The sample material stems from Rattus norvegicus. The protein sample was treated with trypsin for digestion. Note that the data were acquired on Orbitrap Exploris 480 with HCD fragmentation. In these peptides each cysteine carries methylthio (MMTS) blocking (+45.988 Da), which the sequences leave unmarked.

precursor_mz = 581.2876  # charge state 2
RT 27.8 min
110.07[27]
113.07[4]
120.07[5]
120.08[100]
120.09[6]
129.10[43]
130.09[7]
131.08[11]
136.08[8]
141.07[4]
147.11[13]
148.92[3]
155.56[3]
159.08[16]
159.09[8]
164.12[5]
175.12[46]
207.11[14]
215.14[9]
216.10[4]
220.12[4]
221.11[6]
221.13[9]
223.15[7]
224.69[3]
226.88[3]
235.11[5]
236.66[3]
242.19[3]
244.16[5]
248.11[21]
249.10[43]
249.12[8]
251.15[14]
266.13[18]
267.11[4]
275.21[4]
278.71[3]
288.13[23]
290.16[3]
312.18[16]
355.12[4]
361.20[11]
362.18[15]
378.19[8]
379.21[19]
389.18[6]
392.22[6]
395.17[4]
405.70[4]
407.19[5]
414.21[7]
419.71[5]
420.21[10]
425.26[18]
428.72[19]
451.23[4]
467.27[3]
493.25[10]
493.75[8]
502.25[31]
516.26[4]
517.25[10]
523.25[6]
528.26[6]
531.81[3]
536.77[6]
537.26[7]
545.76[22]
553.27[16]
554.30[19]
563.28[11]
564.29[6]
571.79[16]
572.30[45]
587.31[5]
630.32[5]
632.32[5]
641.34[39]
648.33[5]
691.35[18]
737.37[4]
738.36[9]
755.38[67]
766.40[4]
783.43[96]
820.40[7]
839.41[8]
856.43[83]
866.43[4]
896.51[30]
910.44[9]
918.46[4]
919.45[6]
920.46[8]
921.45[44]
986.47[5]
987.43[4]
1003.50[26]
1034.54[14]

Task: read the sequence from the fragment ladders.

The precursor has m/z 581.2876 and charge 2+, which gives a neutral mass of 1160.561 Da.

With water plus a proton (19.018) as the starting point, the y ladder from the C-terminus reads:
y1 175.12: +156.10 = R
y2 312.18: +137.06 = H
y3 425.26: +113.08 = L/I
y4 554.30: +129.04 = E
y5 641.34: +87.04 = S
y6 755.38: +114.04 = N
y7 856.43: +101.05 = T
y8 1003.50: +147.07 = F
Mass difference, last y ion to MH+: 158.07 = tentatively A + S, or G + T, order unknown

Starting from a proton (1.007), the b series reads from the N-terminus:
b2 159.08: +158.07 = tentatively A + S, or G + T, order unknown
b4 407.19: +248.11 = tentatively F + T, order unknown

Sequence with mass gaps: (158.07 Da)FTNSELHR. L = Leu or Ile.

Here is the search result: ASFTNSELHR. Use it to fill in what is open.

Gap 158.07 -> AS (158.069)
Calculated mass 1160.557 Da; observed 1160.561 Da.

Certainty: 99%
Matched peaks: 175.12: y(1) +R; 312.18: y(2) +H; 425.26: y(3) +L; 554.30: y(4) +E; 641.34: y(5) +S; 755.38: y(6) +N; 378.19: y(6)(2+); 856.43: y(7) +T; 428.72: y(7)(2+); 1003.50: y(8) +F; 502.25: y(8)(2+); 545.76: y(9)(2+) +S; 159.08: b(2) +AS; 407.19: b(4) +FT; 737.37: y(6)-H2O; 839.41: y(7)-NH3; 419.71: y(7)-H2O(2+); 420.21: y(7)-NH3(2+); 986.47: y(8)-NH3; 493.25: y(8)-H2O(2+); 536.77: y(9)-H2O(2+); 141.07: b(2)-H2O; 288.13: b(3)-H2O; 389.18: b(4)-H2O; 131.08: a(2); 207.11: int(SF-CO); 216.10: int(TN); 221.13: int(FT-CO); 223.15: int(LH-CO); 235.11: int(SF); 249.12: int(FT); 251.15: int(LH); 110.07: immonium H; 120.08: immonium F; 537.26: y(9)-H2O(2+)+i